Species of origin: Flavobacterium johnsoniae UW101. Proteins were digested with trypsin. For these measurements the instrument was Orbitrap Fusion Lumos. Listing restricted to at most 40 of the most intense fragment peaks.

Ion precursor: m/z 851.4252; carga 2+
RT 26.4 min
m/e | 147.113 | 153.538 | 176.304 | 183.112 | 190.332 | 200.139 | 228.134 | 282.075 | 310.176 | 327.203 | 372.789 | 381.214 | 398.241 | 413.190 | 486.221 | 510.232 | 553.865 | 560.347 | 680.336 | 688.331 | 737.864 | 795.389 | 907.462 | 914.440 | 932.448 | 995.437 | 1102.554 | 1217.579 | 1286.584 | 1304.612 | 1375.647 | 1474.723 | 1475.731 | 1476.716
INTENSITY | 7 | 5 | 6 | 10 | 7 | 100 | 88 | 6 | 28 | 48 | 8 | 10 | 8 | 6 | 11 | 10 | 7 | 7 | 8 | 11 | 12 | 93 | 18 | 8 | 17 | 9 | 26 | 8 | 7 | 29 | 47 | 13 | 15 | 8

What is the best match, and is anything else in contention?
NLVASDGLHPSETAYK 99%

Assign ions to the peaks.
147.11,y1
200.14,a2
228.13,b2
310.18,y2
327.20,b3
381.21,y3
398.24,b4
486.22,int PSETA
688.33,y13^2
737.86,y14^2
795.39,y7
907.46,b9
914.44,y8-18
932.45,y8
1102.55,y10
1217.58,y11
1304.61,y12
1375.65,y13
1474.72,y14
1475.73,y14 M+1

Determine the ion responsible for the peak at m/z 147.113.
The signal at m/z 147.113 corresponds to y1, namely the last residue (K), charge 1+.

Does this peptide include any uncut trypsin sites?
None were missed.

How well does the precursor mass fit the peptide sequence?
The expected m/z is 851.4258, making the error -0.7 ppm.